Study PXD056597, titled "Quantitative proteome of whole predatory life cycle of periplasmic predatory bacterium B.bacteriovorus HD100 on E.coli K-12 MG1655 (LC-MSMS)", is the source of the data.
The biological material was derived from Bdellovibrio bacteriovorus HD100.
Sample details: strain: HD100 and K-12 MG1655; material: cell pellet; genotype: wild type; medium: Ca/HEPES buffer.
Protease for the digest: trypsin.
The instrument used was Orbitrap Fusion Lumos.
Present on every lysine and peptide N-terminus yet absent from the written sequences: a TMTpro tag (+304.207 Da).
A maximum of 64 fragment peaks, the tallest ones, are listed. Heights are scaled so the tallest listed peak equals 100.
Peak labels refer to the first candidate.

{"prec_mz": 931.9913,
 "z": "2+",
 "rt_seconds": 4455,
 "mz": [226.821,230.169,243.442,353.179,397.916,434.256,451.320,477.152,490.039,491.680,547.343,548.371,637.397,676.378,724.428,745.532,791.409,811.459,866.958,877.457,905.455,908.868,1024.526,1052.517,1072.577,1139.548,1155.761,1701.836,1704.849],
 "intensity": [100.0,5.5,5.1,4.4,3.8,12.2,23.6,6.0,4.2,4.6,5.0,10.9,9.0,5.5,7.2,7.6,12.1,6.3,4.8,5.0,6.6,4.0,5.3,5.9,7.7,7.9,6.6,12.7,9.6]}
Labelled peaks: 451.320 [y_1], 434.256 [b_1], 791.409 [b_4], 637.397 [y_2], 1139.548 [b_7], 1072.577 [y_6], 724.428 [y_3], 905.455 [b_5], 811.459 [y_4], 1052.517 [b_6], 676.378 [b_3], 1024.526 [a_6], 547.343 [b_2], 877.457 [a_5]
Candidates:
1. ELEDNFSSWK (confidence 0.99)
Chemical formula: C72[13C]14H129N15[15N]4O26
Calculated monoisotopic mass: 1861.9707 Da
Error: -1.4 ppm
From protein: Antitoxin (Bd1708, Q6MMC8)
Neutral mass: 1861.968 Da
Residues whose order the peaks leave open: none